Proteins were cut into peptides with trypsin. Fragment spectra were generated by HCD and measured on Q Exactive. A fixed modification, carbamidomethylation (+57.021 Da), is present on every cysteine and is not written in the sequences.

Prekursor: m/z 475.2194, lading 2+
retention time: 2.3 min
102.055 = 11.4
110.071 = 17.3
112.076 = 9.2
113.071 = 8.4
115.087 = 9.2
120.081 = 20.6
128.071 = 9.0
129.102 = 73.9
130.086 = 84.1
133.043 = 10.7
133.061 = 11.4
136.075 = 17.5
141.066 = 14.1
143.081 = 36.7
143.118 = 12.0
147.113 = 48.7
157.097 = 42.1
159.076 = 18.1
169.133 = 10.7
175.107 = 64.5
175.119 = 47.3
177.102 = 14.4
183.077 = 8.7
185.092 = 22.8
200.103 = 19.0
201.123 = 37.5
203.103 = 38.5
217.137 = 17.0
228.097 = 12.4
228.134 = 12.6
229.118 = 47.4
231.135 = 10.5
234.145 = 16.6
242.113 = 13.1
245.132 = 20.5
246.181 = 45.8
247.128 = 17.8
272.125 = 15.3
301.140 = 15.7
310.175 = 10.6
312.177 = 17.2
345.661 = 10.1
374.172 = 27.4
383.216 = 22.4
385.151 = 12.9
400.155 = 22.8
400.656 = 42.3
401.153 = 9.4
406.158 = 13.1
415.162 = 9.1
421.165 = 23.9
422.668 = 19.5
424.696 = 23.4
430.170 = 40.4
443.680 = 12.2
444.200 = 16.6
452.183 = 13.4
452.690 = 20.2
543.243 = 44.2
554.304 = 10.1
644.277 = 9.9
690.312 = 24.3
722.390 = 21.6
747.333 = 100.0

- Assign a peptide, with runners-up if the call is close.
  TTGFCAHR
Assignment confidence: very strong, 99%
Next best: none close

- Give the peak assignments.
  110.071 immonium H | 120.081 immonium F | 133.043 immonium C(cam) | 175.107 a_2 | 175.119 y_1 | 185.092 b_2-H2O | 203.103 b_2 | 242.113 b_3-H2O | 272.125 y_4^2 | 312.177 y_2 | 345.661 y_5^2 | 374.172 y_6^2 | 383.216 y_3 | 424.696 y_7^2 | 543.243 y_4 | 690.312 y_5 | 747.333 y_6

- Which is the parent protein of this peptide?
  Collagen alpha-1(XI) chain isoform X1 (LOC106568813, A0A1S3LVE9), residues 55 to 62; the same sequence is also encoded elsewhere (other genes: 1).

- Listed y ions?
  y1, y2, y3, y4, y5, y6 and y7.

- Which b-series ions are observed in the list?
  b2.